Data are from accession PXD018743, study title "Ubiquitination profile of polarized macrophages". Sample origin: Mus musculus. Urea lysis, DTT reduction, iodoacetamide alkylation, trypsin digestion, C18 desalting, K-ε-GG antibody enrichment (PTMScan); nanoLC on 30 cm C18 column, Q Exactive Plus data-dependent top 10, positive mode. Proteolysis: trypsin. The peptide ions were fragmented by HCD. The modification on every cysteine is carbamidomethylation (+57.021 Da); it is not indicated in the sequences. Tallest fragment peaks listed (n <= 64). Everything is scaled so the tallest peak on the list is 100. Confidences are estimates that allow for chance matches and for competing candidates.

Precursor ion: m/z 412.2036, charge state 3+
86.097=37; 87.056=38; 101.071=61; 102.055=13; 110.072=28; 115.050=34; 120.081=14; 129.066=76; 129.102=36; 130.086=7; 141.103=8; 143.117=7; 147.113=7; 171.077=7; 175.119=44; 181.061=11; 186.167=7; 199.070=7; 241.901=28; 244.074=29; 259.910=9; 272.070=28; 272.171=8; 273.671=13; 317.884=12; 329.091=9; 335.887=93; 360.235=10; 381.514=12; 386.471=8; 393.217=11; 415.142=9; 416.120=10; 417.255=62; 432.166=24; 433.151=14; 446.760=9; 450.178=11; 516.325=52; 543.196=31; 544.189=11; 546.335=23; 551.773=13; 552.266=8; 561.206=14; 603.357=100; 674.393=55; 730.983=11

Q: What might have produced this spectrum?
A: {"QCGSQASVK[GG]R": 0.99}

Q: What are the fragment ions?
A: a1 at 101.07 | y1 at 175.12 | b2-NH3 at 272.07 | b3-NH3 at 329.09 | y6-NH3^2 at 393.22 | b4-H2O at 415.14 | b4-NH3 at 416.12 | y2 at 417.26 | b4 at 433.15 | y3 at 516.33 | b5-H2O at 543.20 | b5 at 561.21 | y4 at 603.36 | y5 at 674.39

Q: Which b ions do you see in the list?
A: b4 and b5.

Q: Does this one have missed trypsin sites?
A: None.

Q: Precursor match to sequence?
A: Theory gives m/z 412.2034; the error is then +0.4 ppm.